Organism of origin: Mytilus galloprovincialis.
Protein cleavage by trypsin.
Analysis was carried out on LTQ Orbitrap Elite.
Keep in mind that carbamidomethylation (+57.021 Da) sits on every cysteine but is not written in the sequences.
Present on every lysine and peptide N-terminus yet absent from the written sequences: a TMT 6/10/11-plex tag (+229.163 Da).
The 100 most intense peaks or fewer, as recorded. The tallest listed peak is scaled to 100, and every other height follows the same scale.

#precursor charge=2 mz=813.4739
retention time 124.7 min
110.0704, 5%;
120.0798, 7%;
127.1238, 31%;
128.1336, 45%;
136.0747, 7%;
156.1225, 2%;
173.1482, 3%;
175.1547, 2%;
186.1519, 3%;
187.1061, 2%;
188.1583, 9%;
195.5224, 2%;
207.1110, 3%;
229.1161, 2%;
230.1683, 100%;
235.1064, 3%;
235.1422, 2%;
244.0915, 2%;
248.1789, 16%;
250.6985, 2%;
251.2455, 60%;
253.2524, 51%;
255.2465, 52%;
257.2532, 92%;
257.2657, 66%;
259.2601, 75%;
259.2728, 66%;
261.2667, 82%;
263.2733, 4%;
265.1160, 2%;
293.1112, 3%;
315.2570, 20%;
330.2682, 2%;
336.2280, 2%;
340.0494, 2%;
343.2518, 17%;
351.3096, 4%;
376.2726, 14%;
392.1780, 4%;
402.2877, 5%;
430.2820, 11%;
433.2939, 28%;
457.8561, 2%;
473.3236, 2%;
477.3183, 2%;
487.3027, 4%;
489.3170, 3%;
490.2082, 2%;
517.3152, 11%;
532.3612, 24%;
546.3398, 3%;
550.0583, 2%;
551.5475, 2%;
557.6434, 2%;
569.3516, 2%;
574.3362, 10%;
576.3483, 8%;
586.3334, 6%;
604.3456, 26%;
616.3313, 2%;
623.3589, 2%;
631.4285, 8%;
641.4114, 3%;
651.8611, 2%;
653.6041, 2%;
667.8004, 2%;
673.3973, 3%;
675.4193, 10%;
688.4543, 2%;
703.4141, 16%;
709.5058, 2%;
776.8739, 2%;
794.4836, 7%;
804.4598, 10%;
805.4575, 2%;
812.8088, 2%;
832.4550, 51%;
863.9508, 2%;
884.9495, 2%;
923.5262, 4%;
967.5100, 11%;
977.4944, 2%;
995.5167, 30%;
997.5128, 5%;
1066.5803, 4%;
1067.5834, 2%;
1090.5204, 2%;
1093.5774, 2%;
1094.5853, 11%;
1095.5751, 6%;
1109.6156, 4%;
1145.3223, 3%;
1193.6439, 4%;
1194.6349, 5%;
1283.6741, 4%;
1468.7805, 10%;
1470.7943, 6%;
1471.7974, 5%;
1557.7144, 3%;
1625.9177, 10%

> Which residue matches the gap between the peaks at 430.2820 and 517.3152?
The gap amounts to 87.0332; the matching residue is serine (S) at residue mass 87.0320.

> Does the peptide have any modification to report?
No, none to report.

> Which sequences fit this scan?
LSSSVEYVVGK
Confidence in the match: very strong, 99%

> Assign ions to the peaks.
y1 +K 376.2726 | y2 +G 433.2939 | y3 +V 532.3612 | y4 +V 631.4285 | y5 +Y 794.4836 | y6 +E 923.5262 | b1 +L 343.2518 | b2 +S 430.2820 | b3 +S 517.3152 | b4 +S 604.3456 | b5 +V 703.4141 | b6 +E 832.4550 | b7 +Y 995.5167 | b8 +V 1094.5853 | b9 +V 1193.6439 | b4-H2O 586.3334 | a1 315.2570 | a2 402.2877 | a3 489.3170 | a4 576.3483 | a5 675.4193 | parent-H2O^2 804.4598 | int VEY 392.1780 | imm(Y) 136.0747 | tag ion 230.1683 | reporter ion 127.1238 | reporter ion 128.1336